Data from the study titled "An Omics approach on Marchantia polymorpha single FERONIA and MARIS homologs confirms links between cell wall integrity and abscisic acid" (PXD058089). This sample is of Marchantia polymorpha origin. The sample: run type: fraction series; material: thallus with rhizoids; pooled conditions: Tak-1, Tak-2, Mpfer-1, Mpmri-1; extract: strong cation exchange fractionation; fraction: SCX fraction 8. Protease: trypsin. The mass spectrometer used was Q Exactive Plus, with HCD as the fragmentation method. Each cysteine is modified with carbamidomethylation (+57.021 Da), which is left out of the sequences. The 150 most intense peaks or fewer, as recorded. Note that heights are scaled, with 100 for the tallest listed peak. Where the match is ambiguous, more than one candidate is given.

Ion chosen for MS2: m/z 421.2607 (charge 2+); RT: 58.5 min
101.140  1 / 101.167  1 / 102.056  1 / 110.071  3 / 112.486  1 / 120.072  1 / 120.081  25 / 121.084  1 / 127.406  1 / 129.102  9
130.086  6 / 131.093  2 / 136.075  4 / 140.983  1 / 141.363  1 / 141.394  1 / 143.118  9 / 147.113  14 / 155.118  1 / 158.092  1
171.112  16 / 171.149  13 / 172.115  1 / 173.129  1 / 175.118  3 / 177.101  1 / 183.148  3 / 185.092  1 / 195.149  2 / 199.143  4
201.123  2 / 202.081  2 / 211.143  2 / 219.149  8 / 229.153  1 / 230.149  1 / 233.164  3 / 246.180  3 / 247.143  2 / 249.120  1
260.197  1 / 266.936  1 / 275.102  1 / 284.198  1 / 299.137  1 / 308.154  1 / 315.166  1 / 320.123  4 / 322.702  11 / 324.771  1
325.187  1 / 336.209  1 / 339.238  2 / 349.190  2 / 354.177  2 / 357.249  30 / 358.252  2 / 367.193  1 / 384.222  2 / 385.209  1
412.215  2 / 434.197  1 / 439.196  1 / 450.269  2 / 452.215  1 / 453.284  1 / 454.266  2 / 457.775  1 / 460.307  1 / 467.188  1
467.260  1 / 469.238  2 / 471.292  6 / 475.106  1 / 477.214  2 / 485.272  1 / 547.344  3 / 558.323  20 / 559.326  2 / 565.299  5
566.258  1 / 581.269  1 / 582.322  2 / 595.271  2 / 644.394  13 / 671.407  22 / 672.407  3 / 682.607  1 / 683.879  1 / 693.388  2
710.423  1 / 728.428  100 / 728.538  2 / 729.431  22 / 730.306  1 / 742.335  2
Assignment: IGLSNPLK
Probability: 99%
Modified residues: none
Formula: C38H68N10O11
Precursor mass error: -0.1 ppm
Share of listed intensity explained: 65%
Bond coverage: 7 of 7
Precursor neutral mass: 840.507 Da
Order not shown by the fragments: none
Matched peaks:
  129.10 y1-H2O
  130.09 y1-NH3
  143.12 a2
  147.11 y1
  171.11 b2
  172.12 b2 iso1
  173.13 int(LS-CO)
  183.15 int(PL-CO)
  201.12 int(LS)
  202.08 int(SN)
  211.14 int(PL)
  260.20 y2
  284.20 b3
  299.14 int(SNP)
  315.17 int(LSN)
  325.19 int(NPL)
  336.21 y6++
  339.24 y3-H2O
  357.25 y3
  358.25 y3 iso1
  412.22 int(LSNP)
  453.28 y4-H2O
  454.27 y4-NH3
  467.26 b5-H2O
  471.29 y4
  485.27 b5
  558.32 y5
  559.33 y5 iso1
  565.30 b6-NH3
  582.32 b6
  671.41 y6
  672.41 y6 iso1
  710.42 y7-H2O
  728.43 y7
  729.43 y7 iso1